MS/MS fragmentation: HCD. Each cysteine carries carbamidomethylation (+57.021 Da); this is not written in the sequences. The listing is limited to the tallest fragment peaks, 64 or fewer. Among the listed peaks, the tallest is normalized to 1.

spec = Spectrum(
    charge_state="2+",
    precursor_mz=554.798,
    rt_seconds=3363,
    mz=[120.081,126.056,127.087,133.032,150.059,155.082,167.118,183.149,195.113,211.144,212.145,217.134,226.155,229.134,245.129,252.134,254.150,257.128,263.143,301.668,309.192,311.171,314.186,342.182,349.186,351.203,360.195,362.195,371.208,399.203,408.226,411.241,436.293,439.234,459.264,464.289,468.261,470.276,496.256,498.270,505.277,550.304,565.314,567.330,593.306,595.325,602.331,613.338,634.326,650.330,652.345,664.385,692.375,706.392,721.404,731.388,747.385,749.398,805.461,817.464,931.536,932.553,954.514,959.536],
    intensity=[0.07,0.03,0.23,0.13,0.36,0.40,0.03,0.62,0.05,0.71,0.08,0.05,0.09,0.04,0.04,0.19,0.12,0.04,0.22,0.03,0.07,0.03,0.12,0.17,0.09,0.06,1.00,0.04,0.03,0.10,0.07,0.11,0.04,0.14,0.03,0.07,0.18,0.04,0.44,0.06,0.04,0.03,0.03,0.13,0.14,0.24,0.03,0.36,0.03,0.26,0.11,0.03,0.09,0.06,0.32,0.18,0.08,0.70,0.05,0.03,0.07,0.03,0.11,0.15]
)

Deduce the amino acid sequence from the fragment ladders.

With a charge of 2+, the precursor at m/z 554.798 amounts to 1107.581 Da as a neutral molecule.

Here is the y series, read from the C-terminus and starting from water plus a proton (19.018):
y1 150.059: +131.041 = M
y2 263.143: +113.084 = L/I
y3 360.195: +97.052 = P
y4 459.264: +99.069 = V
y6 613.338: +154.074 = a gap that could be G + P
y(n) 954.514: +341.176 = an unassigned stretch
End of the y ladder to MH+: 154.07 = a gap that could be G + P

The b series goes from the N-terminus, and its starting value is a proton (1.007):
b2 155.082: +154.075 = a gap that could be G + P
b3 252.134: +97.052 = P
b4 349.186: +97.052 = P
b5 496.256: +147.070 = F
b6 593.306: +97.050 = P
b7 650.330: +57.024 = G
b8 749.398: +99.068 = V
b10 959.536: +210.138 = a gap that could be L/I + P
End of the b ladder to MH+ - H2O: 131.04 = M

From these steps alone: <gap 154.075>PPFPGVPLM. Each L may be isoleucine.

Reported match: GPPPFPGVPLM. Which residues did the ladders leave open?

154.075: GP, 154.074 by calculation
The peptide's calculated mass is 1107.579 Da.

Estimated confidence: confident
Assigned peaks: y1 (150.059); y2 (263.143); y3 (360.195); y4 (459.264); y6 (613.338); y9 (954.514); b2 (155.082); b3 (252.134); b4 (349.186); b5 (496.256); b6 (593.306); b7 (650.330); b8 (749.398); b10 (959.536); b8-H2O (731.388); a2 (127.087); a5 (468.261); a6 (565.314); a8 (721.404); a10 (931.536); int. PP-CO (167.118); int. PL-CO (183.149); int. PP (195.113); int. PL (211.144); int. PF-CO (217.134); int. PF (245.129); int. PGV (254.150); int. PPF (342.182); int. PGVP (351.203); int. PFPG (399.203); int. PPPF (439.234); int. PGVPL (464.289); int. PFPGV (498.270); int. PPFPGV (595.325); Imm-F (120.081)